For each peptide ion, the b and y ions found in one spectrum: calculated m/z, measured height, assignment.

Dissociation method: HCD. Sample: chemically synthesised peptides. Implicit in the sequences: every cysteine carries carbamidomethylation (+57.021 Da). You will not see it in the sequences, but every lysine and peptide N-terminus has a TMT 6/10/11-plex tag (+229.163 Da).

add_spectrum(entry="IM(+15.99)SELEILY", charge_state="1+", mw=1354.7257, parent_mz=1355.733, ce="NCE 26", msms=[(343.254,7,"b1"),(490.290,6,"b2"),(577.322,4,"b3"),(706.364,17,"b4"),(819.448,20,"b5"),(948.491,65,"b6"),(1013.486,2,"y8"),(1061.575,100,"b7"),(1174.659,91,"b8")])

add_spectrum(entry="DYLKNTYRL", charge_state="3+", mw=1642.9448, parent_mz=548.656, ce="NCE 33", msms=[(132.102,14,"y1"),(345.197,57,"b1"),(489.805,71,"b4^2"),(508.260,29,"b2"),(512.311,14,"y6^2"),(546.826,71,"b5^2"),(568.853,14,"y7^2"),(597.350,100,"b6^2"),(650.385,86,"y8^2"),(678.882,71,"b7^2")])

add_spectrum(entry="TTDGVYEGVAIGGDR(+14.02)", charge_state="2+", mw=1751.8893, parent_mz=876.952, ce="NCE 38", msms=[(189.135,100,"y1"),(331.218,30,"b1"),(361.183,4,"y3"),(418.204,13,"y4"),(432.266,11,"b2"),(531.289,5,"y5"),(547.292,80,"b3"),(602.326,7,"y6"),(604.314,30,"b4"),(703.382,36,"b5"),(758.416,22,"y8"),(866.446,16,"b6"),(887.458,7,"y9"),(995.488,13,"b7"),(1050.521,12,"y10"),(1052.510,25,"b8"),(1151.578,14,"b9"),(1206.611,42,"y12"),(1222.615,13,"b10"),(1321.638,9,"y13"),(1422.686,6,"y14"),(1564.769,5,"b14")])

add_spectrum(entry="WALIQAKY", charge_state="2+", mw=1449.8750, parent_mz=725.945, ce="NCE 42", msms=[(182.081,12,"y1"),(416.250,68,"b1"),(487.287,90,"b2"),(539.339,27,"y2"),(600.371,100,"b3"),(610.376,29,"y3"),(713.455,51,"b4"),(738.435,39,"y4"),(841.513,34,"b5"),(851.519,22,"y5"),(912.550,12,"b6"),(964.603,12,"y6"),(1035.640,24,"y7")])

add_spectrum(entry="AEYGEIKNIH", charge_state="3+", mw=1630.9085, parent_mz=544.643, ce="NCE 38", msms=[(156.077,75,"y1"),(269.161,8,"y2"),(301.207,5,"b1"),(370.734,2,"y4^2"),(383.204,3,"y3"),(427.276,3,"y5^2"),(430.250,18,"b2"),(593.313,10,"b3"),(625.363,44,"b7^2"),(650.335,13,"b4"),(682.385,100,"b8^2"),(738.927,18,"b9^2"),(740.462,5,"y4"),(779.377,32,"b5"),(892.461,5,"b6")])

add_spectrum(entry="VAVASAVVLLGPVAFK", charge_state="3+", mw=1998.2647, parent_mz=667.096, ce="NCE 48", msms=[(329.239,14,"b1"),(376.276,38,"y1"),(400.276,26,"b2"),(499.344,33,"b3"),(523.344,40,"y2"),(570.381,30,"b4"),(594.381,48,"y3"),(657.413,49,"b5"),(693.450,9,"y4"),(728.450,100,"b6"),(790.502,14,"y5"),(827.519,61,"b7"),(847.524,12,"y6"),(926.587,17,"b8")])

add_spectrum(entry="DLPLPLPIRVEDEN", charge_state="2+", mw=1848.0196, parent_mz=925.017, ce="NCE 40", msms=[(345.197,100,"b1"),(458.281,32,"b2"),(555.334,16,"b3"),(622.900,4,"b9^2"),(668.418,24,"b4"),(672.434,1,"b10^2"),(736.956,3,"b11^2"),(761.342,1,"y6"),(765.471,2,"b5"),(794.469,11,"b12^2"),(858.990,2,"b13^2"),(878.555,12,"b6"),(971.479,6,"y8"),(1181.616,12,"y10"),(1294.700,2,"y11"),(1391.753,14,"y12"),(1504.837,9,"y13")])

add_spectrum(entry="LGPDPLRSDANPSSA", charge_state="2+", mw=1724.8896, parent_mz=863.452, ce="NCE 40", msms=[(177.087,4,"y2"),(264.119,3,"y3"),(343.254,33,"b1"),(361.172,10,"y4"),(400.276,20,"b2"),(489.800,2,"b7^2"),(497.328,6,"b3"),(590.830,11,"b9^2"),(612.355,100,"b4"),(626.348,2,"b10^2"),(683.370,9,"b11^2"),(731.896,3,"b12^2"),(775.412,2,"b13^2"),(822.492,6,"b6"),(904.412,2,"y9"),(1114.549,63,"y11"),(1180.652,4,"b9"),(1326.628,2,"y13"),(1365.732,3,"b11"),(1383.650,4,"y14")])

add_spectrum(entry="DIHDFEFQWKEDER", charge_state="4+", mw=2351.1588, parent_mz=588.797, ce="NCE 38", msms=[(175.119,18,"y1"),(298.174,39,"b3^2"),(304.162,70,"y2"),(345.197,45,"b1"),(355.687,100,"b4^2"),(419.188,4,"y3"),(429.221,13,"b5^2"),(453.248,4,"y5^2"),(458.281,48,"b2"),(493.743,20,"b6^2"),(546.288,10,"y6^2"),(548.231,2,"y4"),(595.340,6,"b3"),(602.319,5,"b10^3"),(610.317,7,"y7^2"),(631.306,1,"b8^2"),(632.302,3,"y12^3"),(683.851,15,"y8^2"),(710.367,8,"b4"),(748.373,9,"y9^2"),(821.907,10,"y10^2"),(857.435,1,"b5"),(879.420,9,"y11^2"),(986.478,1,"b6")])

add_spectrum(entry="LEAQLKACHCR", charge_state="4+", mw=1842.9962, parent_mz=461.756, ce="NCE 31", msms=[(175.119,25,"y1"),(236.608,10,"y3^2"),(316.623,8,"y4^2"),(335.150,16,"y2"),(343.254,20,"b1"),(352.142,12,"y5^2"),(354.183,4,"y6^3"),(391.878,7,"y7^3"),(434.564,1,"y8^3"),(458.243,9,"y9^3"),(472.209,42,"y3"),(472.297,62,"b2"),(501.257,2,"y10^3"),(530.771,100,"y6^2"),(543.334,59,"b3"),(571.371,34,"b6^2"),(587.313,68,"y7^2"),(606.889,19,"b7^2"),(632.239,29,"y4"),(651.342,12,"y8^2"),(671.393,62,"b4"),(686.905,8,"b8^2"),(703.276,57,"y5"),(751.382,4,"y10^2"),(784.477,2,"b5")])